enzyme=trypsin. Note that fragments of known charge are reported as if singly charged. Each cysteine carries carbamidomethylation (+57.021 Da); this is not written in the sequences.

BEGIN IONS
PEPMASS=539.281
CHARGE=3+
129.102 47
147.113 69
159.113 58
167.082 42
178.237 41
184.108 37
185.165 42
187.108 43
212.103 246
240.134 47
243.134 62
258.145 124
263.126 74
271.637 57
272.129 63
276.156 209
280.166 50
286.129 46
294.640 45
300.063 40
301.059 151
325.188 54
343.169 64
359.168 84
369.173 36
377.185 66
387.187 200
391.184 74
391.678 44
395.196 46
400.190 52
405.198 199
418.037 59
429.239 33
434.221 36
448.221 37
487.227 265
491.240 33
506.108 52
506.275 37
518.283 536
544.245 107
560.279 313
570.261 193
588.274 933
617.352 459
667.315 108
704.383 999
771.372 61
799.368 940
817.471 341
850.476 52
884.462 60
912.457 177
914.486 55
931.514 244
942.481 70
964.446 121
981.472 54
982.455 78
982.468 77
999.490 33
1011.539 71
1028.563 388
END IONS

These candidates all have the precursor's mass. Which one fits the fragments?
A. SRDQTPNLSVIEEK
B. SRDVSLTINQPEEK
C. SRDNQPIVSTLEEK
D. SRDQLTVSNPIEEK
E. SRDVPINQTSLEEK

SRDQTPNLSVIEEK, option A. A count of matched b and y ions gives 18 for A, 4 for B, 5 for C, 6 for D and 6 for E.

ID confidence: very high
Annotated peaks: 147.113 = y1; 276.156 = y2; 405.198 = y3; 518.283 = y4; 617.352 = y5; 704.383 = y6; 817.471 = y7; 931.514 = y8; 1028.563 = y9; 359.168 = b3; 487.227 = b4; 588.274 = b5; 294.640 = b5 2+; 343.169 = b6 2+; 799.368 = b7; 400.190 = b7 2+; 912.457 = b8; 999.490 = b9; 129.102 = y1-H2O; 258.145 = y2-H2O; 387.187 = y3-H2O; 914.486 = y8-NH3; 1011.539 = y9-NH3; 506.275 = y9-NH3 2+; 570.261 = b5-H2O; 286.129 = b5-NH3 2+; 667.315 = b6-H2O; 391.184 = b7-H2O 2+; 391.678 = b7-NH3 2+; 448.221 = b8-NH3 2+; 981.472 = b9-H2O; 982.455 = b9-NH3; 491.240 = b9-H2O 2+; 560.279 = a5; 771.372 = a7; 884.462 = a8; 159.113 = SV-CO internal; 184.108 = PN-CO internal; 187.108 = SV internal; 212.103 = PN internal; 243.134 = IE internal; 325.188 = PNL internal; 429.239 = SVIE internal